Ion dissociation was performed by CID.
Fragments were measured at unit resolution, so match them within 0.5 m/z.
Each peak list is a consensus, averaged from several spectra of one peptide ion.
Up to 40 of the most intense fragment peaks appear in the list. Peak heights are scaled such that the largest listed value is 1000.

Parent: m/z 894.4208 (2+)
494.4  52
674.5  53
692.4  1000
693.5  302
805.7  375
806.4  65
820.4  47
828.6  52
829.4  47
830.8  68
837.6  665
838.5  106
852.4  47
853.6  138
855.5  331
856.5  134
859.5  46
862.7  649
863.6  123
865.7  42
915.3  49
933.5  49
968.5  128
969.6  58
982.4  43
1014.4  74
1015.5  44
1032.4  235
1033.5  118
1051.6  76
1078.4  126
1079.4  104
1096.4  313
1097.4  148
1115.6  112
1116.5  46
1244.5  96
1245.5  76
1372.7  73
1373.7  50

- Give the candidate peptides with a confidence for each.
  * GGPGM(ox)QEM(ox)LYPTSFLK 99%

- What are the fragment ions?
  494.4 y4
674.5 y6-H2O
692.4 y6
693.5 y6 isotope
820.4 b8
837.6 y14^2
855.5 y7
856.5 y7 isotope
915.3 b9-H2O
933.5 b9
968.5 y8
969.6 y8 isotope
1078.4 b10-H2O
1096.4 b10
1097.4 b10 isotope
1115.6 y9
1116.5 y9 isotope
1244.5 y10
1245.5 y10 isotope
1372.7 y11
1373.7 y11 isotope

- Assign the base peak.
  m/z 692.4 is due to y6, that is, the last 6 residues (PTSFLK), charge 1+.

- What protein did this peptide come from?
  Dihydroxy-acid dehydratase (ilvD, P05791), residues 485 to 500.

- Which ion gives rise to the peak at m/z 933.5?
  At m/z 933.5 the ion is b9, which denotes the first 9 residues (GGPGMQEML), charge 1+.

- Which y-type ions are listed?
  y4, y6, y7, y8, y9, y10, y11 and y14.